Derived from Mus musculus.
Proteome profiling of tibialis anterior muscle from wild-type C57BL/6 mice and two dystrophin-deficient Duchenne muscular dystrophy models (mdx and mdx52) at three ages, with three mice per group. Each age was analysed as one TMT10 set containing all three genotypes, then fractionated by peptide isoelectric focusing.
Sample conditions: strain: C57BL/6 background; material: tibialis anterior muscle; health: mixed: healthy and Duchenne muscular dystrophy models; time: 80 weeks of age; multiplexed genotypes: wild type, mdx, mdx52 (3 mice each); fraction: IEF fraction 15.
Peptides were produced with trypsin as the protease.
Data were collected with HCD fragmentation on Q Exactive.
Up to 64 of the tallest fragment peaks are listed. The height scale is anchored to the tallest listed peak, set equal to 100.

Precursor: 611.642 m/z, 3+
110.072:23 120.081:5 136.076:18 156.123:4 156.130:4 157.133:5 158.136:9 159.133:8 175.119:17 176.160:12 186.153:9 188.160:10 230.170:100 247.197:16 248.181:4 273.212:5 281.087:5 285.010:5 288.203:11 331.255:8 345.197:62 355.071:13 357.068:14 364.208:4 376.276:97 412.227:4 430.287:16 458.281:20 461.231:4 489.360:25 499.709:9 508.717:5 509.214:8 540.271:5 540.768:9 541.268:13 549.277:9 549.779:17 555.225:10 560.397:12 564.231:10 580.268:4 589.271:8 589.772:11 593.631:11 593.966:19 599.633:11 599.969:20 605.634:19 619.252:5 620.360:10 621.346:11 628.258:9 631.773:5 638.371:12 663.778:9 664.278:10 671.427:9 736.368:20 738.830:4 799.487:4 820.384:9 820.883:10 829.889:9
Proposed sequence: [+229.1629]-DIYDQGGEQAIK[+229.1629] with a calcium ion in place of two protons (+37.947 Da); the site is not settled
Chance of being right: 90%
Source protein: DnaJ homolog subfamily A member 4 (Dnaja4, Q9JMC3)
Residues: 62-73
Species: Mus musculus
Fragment annotation: 136.076 = imm. Y; 230.170 = tag ion; 345.197 = b1; 376.276 = y1; 430.287 = a2; 458.281 = b2; 489.360 = y2; 540.271 = y8-H2O²⁺; 540.768 = y8-NH3²⁺; 549.277 = y8²⁺; 560.397 = y3; 605.634 = precursor-H2O³⁺; 621.346 = b3; 671.427 = y4-NH3; 736.368 = b4